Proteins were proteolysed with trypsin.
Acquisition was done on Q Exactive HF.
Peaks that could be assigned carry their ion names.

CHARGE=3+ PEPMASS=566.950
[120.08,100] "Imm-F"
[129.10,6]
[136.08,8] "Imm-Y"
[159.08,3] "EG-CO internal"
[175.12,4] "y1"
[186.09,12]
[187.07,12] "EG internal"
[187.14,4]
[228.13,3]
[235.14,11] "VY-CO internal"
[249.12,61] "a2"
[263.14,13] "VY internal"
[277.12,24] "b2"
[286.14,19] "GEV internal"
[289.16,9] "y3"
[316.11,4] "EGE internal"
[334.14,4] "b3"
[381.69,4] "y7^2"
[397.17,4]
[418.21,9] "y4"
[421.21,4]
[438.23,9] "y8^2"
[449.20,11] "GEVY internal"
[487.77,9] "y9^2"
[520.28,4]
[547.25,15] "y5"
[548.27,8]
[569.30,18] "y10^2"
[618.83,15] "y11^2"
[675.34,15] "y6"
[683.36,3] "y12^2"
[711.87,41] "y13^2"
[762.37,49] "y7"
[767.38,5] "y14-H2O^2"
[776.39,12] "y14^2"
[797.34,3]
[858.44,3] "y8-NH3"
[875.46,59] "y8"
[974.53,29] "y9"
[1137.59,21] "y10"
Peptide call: FEGEVYVLSKEEGGR (confidence 0.99)
Formula: C75H115N19O26
Order taken from the database: none